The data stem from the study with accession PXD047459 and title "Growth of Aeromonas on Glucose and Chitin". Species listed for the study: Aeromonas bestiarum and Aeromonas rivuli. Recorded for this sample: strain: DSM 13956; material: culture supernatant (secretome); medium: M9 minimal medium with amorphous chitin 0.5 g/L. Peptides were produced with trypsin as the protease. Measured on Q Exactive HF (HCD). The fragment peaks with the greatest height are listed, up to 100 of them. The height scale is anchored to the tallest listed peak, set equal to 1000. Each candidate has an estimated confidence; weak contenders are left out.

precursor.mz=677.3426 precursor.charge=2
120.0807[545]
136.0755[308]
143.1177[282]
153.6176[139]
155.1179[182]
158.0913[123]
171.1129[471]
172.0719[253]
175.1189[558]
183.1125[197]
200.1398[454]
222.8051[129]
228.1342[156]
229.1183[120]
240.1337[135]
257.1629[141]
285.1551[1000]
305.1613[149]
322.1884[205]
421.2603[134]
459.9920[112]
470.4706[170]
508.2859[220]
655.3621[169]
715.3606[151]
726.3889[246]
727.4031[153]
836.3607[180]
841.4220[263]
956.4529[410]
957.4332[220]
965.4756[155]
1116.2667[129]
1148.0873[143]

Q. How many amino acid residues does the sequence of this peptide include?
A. Residue count: 12.

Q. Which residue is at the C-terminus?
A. Arginine, i.e. R.

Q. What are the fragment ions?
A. 175.1189 = y1; 322.1884 = y2; 421.2603 = y3; 508.2859 = y4; 655.3621 = y5; 726.3889 = y6; 841.4220 = y7; 956.4529 = y8; 171.1129 = b2; 285.1551 = b3; 158.0913 = y1-17; 305.1613 = y2-17; 143.1177 = a2; 257.1629 = a3; 172.0719 = int. GN; 200.1398 = int. NL-28; 228.1342 = int. NL; 229.1183 = int. LD; 120.0807 = Imm-F

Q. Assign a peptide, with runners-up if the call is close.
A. LGNLDDAFSVFR (99%)

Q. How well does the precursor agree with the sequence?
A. Computed m/z 677.3435, giving -1.3 ppm error.

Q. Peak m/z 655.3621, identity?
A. The identity of the m/z 655.3621 peak is y5: the last 5 residues (FSVFR), charge 1+.